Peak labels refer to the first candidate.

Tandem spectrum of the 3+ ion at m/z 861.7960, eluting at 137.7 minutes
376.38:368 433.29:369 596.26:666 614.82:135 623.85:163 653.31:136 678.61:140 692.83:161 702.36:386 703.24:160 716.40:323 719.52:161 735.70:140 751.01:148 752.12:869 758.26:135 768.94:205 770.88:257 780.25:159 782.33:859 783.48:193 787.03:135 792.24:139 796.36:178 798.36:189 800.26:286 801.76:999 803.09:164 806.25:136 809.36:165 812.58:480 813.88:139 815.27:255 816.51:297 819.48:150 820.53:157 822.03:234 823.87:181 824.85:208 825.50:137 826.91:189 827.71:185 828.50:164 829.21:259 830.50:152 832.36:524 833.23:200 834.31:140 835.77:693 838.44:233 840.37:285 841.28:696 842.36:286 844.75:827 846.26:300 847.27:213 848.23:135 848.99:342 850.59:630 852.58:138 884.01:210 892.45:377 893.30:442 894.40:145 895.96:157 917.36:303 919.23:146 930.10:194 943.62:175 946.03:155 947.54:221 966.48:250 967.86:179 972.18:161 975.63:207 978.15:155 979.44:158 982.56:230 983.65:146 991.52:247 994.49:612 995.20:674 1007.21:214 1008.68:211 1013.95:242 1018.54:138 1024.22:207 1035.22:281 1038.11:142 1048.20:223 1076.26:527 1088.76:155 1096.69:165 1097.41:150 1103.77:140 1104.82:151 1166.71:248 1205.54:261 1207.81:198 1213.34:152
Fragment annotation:
376.38	y1
433.29	y2
596.26	y3
702.36	b6
703.24	b6 13C
716.40	b12++
752.12	b13++
782.33	y4
783.48	y4 13C
801.76	b14++
829.21	y12++
844.75	b15++
893.30	y13++
982.56	y6
983.65	y6 13C
994.49	b17++
1076.26	b18++
1104.82	b19++
Likeliest peptide: [+229.1629]-GGVTSAPQNGFWAVSLWYGK[+229.1629]
ID confidence: 90%
Mods: a TMT 6/10/11-plex tag on the N-terminus and a TMT 6/10/11-plex tag on K20; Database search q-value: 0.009; Protein match: Zinc finger protein RFP (TRIM27, P14373); Taxon: Homo sapiens; Precursor neutral mass: 2582.366 Da; Order not shown by the fragments: G1-A6, N9-W12

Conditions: The sample analysed here came from Homo sapiens. Paired high grade serous ovarian cancer cell lines taken from three patients before and after acquiring platinum resistance were treated with carboplatin (8 and 24 hours) or vehicle, in biological triplicate, and profiled by multiomics to find pathways linked to resistance. These runs are the acetylome of the cell lines, multiplexed as six TMT-10plex groups, each with a pooled bridge channel. Conditions of this sample: material: cells; health: high grade serous ovarian cancer; extract: acetyl-lysine peptide enrichment (acetylome); multiplexed conditions: cell line pairs (platinum-sensitive and resistant), carboplatin 8 h, 24 h or vehicle, plus bridge channel. The proteins had been digested by trypsin. Measured on Orbitrap Fusion (CID). Fragment masses are of low resolution, good to about 0.5 m/z.